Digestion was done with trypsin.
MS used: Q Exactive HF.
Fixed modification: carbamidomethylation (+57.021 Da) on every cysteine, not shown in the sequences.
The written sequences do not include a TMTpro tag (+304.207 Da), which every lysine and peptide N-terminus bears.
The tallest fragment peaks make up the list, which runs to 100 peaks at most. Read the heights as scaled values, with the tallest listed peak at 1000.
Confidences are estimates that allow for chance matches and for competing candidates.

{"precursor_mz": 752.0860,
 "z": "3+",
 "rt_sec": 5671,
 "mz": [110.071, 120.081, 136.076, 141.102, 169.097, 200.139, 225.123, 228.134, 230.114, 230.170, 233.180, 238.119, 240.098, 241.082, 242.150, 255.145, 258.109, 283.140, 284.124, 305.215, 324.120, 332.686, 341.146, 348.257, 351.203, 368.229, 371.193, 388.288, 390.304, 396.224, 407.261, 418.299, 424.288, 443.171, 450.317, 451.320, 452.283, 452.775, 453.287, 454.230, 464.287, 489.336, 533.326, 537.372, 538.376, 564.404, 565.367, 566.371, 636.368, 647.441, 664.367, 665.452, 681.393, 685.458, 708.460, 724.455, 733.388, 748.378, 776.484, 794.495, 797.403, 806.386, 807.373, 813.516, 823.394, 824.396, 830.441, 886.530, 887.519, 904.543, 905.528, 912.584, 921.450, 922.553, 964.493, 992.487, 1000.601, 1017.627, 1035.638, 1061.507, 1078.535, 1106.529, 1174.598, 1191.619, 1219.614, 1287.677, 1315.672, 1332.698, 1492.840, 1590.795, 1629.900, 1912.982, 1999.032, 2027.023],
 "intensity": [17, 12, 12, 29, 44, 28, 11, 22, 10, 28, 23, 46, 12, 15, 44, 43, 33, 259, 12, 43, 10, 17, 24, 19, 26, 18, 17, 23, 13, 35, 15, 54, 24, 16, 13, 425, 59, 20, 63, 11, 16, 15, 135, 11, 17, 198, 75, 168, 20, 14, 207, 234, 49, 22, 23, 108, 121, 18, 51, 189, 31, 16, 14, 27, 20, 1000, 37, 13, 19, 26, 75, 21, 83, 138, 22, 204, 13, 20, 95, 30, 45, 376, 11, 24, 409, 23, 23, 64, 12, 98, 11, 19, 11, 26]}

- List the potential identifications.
  1. IDMCPANILQETLK	firm

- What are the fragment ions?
  y1	451.320
y2	564.404
y3	665.452
y4	794.495
y5	922.553
y6	1035.638
b1	418.299
b2	533.326
b3	664.367
b4	824.396
b5	921.450
b6	992.487
b7	1106.529
b8	1219.614
b9	1332.698
y3-H2O	647.441
y4-H2O	776.484
y5-H2O	904.543
y5-NH3	905.528
y5-H2O++	452.775
y6-H2O	1017.627
b4-H2O	806.386
b9-NH3	1315.672
a1	390.304
a3	636.368
a6	964.493
a7	1078.535
a8	1191.619
PA-CO internal	141.102
PA internal	169.097
NI-CO internal	200.139
NI internal	228.134
QE-CO internal	230.114
QE-H2O internal	240.098
LQ internal	242.150
QE internal	258.109
PAN internal	283.140
LQE internal	371.193
PANI internal	396.224
CPAN internal	443.171
intact tag	305.215

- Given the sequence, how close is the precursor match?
  m/z calculated: 752.0859. Resulting error: +0.2 ppm.